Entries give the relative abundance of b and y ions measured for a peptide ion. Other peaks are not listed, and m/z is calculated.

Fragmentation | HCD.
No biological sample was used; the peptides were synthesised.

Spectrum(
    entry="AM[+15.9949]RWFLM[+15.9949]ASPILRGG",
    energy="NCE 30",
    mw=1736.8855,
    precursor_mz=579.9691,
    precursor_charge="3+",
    Mz=np.array([612.383, 770.452, 306.695, 699.415, 821.413, 484.728, 708.329, 515.330, 402.246, 520.246, 917.487, 411.210, 219.080, 354.668, 350.211, 289.162, 563.762]),
    abundance=np.array([1.00, 0.20, 0.19, 0.18, 0.17, 0.13, 0.11, 0.10, 0.09, 0.08, 0.06, 0.06, 0.06, 0.05, 0.04, 0.03, 0.03]),
    ann=["y6", "y8", "y6^2", "y7", "b6", "b7^2", "b5", "y5", "y4", "b8^2", "y9", "b6^2", "b2", "b5^2", "y7^2", "y3", "b9^2"]
)

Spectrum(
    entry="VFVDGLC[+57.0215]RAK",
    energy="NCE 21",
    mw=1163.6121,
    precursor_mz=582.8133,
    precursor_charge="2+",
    Mz=np.array([704.387, 247.144, 459.745, 461.239, 918.483, 533.279, 819.414, 346.213, 147.113, 534.282, 352.697, 1018.514]),
    abundance=np.array([1.00, 0.74, 0.69, 0.66, 0.59, 0.57, 0.52, 0.26, 0.10, 0.09, 0.07, 0.06]),
    ann=["y6", "b2", "y8^2", "b4", "y8", "y9^2", "y7", "b3", "y1", "y4", "y6^2", "b9"]
)

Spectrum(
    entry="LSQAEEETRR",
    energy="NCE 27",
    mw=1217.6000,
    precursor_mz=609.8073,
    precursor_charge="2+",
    Mz=np.array([175.119, 1044.496, 553.265, 509.749, 432.268, 690.353, 561.310, 345.680, 201.123, 329.182, 890.433, 529.262, 787.347, 445.720, 819.396]),
    abundance=np.array([1.00, 0.74, 0.69, 0.67, 0.58, 0.49, 0.42, 0.29, 0.26, 0.24, 0.23, 0.23, 0.21, 0.14, 0.14]),
    ann=["y1", "b9", "y9^2", "y8^2", "y3", "y5", "y4", "y5^2", "b2", "b3", "y7", "b5", "b7", "y7^2", "y6"]
)

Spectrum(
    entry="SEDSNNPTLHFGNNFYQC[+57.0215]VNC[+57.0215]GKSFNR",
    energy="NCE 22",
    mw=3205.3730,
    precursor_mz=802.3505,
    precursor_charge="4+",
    Mz=np.array([997.440, 854.058, 217.082, 959.098, 892.073, 930.087, 766.840, 332.109, 685.309, 647.227, 983.422, 750.330, 840.375, 621.279, 837.861, 982.452, 821.708, 419.141, 897.396, 533.184, 491.730, 434.708]),
    abundance=np.array([1.00, 0.81, 0.58, 0.32, 0.31, 0.25, 0.25, 0.23, 0.16, 0.14, 0.12, 0.11, 0.10, 0.09, 0.09, 0.08, 0.08, 0.06, 0.05, 0.04, 0.03, 0.03]),
    ann=["y25^3", "y21^3", "b2", "y24^3", "y22^3", "y23^3", "y12^2", "b3", "y11^2", "b6", "b17^2", "y18^3", "y13^2", "y10^2", "b15^2", "y8", "y20^3", "b4", "y14^2", "b5", "y8^2", "y7^2"]
)

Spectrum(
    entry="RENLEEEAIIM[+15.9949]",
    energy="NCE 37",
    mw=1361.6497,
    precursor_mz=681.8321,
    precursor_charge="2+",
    Mz=np.array([166.053, 971.443, 279.137, 900.406, 1084.527, 771.363, 642.321, 513.278, 1197.611, 400.194, 386.185, 450.707, 286.151, 321.664, 392.221, 486.225, 463.258]),
    abundance=np.array([1.00, 0.61, 0.61, 0.45, 0.32, 0.19, 0.16, 0.06, 0.05, 0.02, 0.02, 0.02, 0.02, 0.02, 0.01, 0.01, 0.01]),
    ann=["y1", "b8", "y2", "b7", "b9", "b6", "b5", "b4", "b10", "b3", "b6^2", "b7^2", "b2", "b5^2", "y3", "b8^2", "y4"]
)